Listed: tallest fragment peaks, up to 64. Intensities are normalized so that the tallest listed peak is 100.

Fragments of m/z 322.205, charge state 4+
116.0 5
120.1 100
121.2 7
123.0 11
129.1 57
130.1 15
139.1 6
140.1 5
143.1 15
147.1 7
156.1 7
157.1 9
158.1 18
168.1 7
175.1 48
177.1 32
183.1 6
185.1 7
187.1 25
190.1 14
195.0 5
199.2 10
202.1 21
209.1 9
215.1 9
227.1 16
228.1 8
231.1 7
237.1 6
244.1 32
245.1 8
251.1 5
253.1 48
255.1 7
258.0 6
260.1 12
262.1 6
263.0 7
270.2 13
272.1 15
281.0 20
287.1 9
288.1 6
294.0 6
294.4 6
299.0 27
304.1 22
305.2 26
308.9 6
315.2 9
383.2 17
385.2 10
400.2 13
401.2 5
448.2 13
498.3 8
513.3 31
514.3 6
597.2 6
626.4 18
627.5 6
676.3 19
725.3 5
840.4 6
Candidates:
- LGFKDVLIRPK | almost certain
Molecular formula: C61H104N16O14
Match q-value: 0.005
Protein: GMP reductase (guaC, Q8X984)
Organism: Escherichia coli
Precursor neutral mass: 1284.791 Da
Order not fixed by the main ion series: L1-K4
Annotation: 147.1 [y1] | 244.1 [y2] | 400.2 [y3] | 513.3 [y4] | 626.4 [y5] | 725.3 [y6] | 840.4 [y7] | 129.1 [y1-H2O] | 227.1 [y2-NH3] | 383.2 [y3-NH3] | 272.1 [b5-H2O^2] | 143.1 [a2] | 281.0 [b5^2 or y7^3] | 120.1 [F immonium] | 514.3 [y4 M+1] | 627.5 [y5 M+1]

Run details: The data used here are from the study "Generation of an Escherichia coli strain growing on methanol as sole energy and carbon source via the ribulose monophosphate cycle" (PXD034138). The sample under study is from Escherichia coli. The study compares the proteome of an ancestral methanol-dependent Escherichia coli strain (BW25113 ΔfrmA ΔtpiA expressing mdh, hps and phi) grown on methanol plus pyruvate with that of an evolved synthetic methylotroph grown on methanol alone. Five biological replicate cultures per strain were harvested at mid-exponential phase and analysed by label-free proteomics. Experimental condition: material: cells. The digesting enzyme was trypsin. Instrument: Orbitrap Fusion Lumos. Fragments were measured at unit resolution, so match them within 0.5 m/z.